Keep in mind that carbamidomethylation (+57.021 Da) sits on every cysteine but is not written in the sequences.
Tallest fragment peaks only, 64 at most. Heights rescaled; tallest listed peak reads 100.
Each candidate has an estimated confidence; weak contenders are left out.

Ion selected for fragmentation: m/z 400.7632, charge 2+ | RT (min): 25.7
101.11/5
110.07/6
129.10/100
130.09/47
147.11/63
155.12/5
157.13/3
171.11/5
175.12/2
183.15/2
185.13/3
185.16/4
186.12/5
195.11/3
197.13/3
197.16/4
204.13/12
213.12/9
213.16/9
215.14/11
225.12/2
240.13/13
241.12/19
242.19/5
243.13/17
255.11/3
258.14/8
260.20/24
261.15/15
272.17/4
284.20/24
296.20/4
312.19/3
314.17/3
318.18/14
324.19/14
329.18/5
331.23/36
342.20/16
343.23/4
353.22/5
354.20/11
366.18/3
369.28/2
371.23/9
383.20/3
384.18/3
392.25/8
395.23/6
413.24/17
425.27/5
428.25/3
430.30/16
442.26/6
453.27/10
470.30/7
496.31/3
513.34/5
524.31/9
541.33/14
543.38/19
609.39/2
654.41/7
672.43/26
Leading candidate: KELAVLK
Probability correct: 0.99
PTMs: none
Intensity explained: 72%
Backbone bonds with an ion: 6 of 6
From protein: Peptidase subfamily M23B-like protein (Fjoh_1067, A5FL26)
Protein positions: 99-105
Stretches of unproven order: none
Assignments:
ion	m/z
y1-18	129.10
y1	147.11
y1-17	130.09
y6	672.43
int. LAV	284.20
y2	260.20
y5	543.38
b2-17	241.12
int. ELAV	413.24
int. EL	243.13
y4	430.30
b5	541.33
b2-18	240.13
b3-17	354.20
int. EL-28	215.14
b3	371.23
b4-17^2	213.12
int. VL	213.16
b5-17	524.31
b2	258.14
precursor-17^2	392.25
b6	654.41
b4	442.26
b3-18	353.22
y2-18	242.19
a1	101.11
int. AV	171.11
a5	513.34
int. VL-28	185.16
a3	343.23
int. LA-28	157.13
int. ELA	314.17
int. LA	185.13
int. EL-18	225.12

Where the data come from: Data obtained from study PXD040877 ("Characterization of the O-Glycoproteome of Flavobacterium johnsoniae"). The sample analysed here came from Flavobacterium johnsoniae UW101. Sample conditions: strain: UW101; material: soluble fraction; extract: SDS-PAGE gel bands, trypsin digest. enzyme=trypsin. Note that the instrument was Orbitrap Fusion Lumos.